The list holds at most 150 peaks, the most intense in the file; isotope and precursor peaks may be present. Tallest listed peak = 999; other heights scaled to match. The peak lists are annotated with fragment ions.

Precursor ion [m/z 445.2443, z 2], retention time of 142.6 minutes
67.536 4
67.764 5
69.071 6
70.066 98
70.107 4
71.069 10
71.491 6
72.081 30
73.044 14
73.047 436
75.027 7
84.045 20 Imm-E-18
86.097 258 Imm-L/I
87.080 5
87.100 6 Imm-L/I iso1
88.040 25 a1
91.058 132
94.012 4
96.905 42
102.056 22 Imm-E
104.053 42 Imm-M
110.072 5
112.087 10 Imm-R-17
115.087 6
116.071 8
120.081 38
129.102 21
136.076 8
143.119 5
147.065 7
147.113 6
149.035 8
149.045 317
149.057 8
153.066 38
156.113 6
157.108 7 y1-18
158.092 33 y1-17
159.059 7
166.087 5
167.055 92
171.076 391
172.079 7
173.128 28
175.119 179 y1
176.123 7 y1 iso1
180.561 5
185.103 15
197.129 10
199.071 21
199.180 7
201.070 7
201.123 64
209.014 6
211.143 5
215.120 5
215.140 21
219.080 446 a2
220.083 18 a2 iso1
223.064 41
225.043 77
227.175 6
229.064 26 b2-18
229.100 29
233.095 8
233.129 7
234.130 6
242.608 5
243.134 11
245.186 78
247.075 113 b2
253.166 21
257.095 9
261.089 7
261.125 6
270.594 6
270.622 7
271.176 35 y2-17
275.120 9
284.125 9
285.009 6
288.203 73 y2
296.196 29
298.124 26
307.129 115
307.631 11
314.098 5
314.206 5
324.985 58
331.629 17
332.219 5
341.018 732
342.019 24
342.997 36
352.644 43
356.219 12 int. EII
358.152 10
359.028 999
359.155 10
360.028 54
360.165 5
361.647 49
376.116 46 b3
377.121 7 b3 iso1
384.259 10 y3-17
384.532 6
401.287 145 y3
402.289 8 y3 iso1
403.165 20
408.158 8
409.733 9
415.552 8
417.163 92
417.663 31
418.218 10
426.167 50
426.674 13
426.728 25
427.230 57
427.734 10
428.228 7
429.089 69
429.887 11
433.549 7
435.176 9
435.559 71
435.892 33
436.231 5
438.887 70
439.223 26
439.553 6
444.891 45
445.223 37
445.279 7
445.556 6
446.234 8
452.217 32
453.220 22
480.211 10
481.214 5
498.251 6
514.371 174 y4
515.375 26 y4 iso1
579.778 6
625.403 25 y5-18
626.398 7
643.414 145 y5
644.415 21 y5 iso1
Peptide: DMEIILR
Conf.: 0.99
PTMs: none | Mass error: +0.2 ppm | Explained intensity: 26% | Bond coverage: 5 of 6

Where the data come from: Sample organism: Phormidium sp. OSCR. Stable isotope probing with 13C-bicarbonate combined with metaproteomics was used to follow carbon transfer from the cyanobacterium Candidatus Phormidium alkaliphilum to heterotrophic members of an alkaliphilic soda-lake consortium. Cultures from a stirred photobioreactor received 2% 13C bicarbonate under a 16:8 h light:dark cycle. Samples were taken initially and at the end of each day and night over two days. Recorded for this sample: material: cell pellet; treatment: 13C-bicarbonate (2% 13C); setting: stirred photobioreactor, 16:8 h light:dark. Proteins were subjected to digestion with trypsin. Spectra were acquired by HCD fragmentation; the instrument was Q Exactive.